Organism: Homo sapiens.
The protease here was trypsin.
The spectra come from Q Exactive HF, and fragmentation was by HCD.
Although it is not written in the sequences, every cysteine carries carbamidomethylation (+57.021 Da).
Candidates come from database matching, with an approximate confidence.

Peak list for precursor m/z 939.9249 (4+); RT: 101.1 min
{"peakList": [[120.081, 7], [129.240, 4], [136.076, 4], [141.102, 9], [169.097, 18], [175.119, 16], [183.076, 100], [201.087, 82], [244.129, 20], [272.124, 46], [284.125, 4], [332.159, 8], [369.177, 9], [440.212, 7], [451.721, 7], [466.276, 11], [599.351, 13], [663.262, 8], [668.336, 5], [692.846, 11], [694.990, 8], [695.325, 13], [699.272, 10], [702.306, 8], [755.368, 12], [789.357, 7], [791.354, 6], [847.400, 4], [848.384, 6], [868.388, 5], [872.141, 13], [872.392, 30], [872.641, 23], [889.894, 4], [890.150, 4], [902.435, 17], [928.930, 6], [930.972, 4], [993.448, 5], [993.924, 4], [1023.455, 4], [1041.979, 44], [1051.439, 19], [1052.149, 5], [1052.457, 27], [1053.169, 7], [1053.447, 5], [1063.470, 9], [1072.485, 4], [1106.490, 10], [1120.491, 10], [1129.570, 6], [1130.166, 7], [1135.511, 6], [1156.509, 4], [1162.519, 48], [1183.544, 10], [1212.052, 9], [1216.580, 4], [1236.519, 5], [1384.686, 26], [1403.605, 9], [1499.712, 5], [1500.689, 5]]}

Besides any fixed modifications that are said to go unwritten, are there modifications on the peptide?
Yes. Present: acetylation on the N-terminus.

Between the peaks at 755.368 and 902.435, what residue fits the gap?
The match is phenylalanine (F): gap 147.067, residue mass 147.068.

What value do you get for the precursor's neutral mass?
The value is 3755.670 Da, the product of (m/z − 1.00728) and 4.

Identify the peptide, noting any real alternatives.
(ac)-SAAPAYSEDKGGSAGPGEPEYGHDPASGGIFSSDYKR (0.99)

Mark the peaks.
120.081 imm F | 136.076 imm Y | 141.102 int. AP-CO | 169.097 int. AP | 175.119 y1 | 183.076 b2-H2O | 201.087 b2 | 244.129 a3 | 272.124 b3 | 284.125 int. PGE | 332.159 int. PAY | 369.177 b4 | 440.212 b5 | 451.721 y7++ | 466.276 y3 | 663.262 int. PAYSED | 668.336 y5 | 692.846 y13++ | 694.990 y19+++ | 695.325 y19+++ 13C | 699.272 int. PEYGHD | 755.368 y6 | 789.357 y22+++ | 847.400 y16++ | 872.141 y34++++ | 872.392 y34++++ 13C | 872.641 y34++++ 13C2 | 902.435 y7 | 928.930 y17++ | 993.448 y18++ | 1041.979 y19++ | 1052.149 y31+++ | 1106.490 y20++ | 1120.491 b23-H2O++ | 1129.570 y10 | 1130.166 y33+++ | 1162.519 y34+++ | 1183.544 y22++ | 1212.052 y23++ | 1384.686 y13 | 1499.712 y14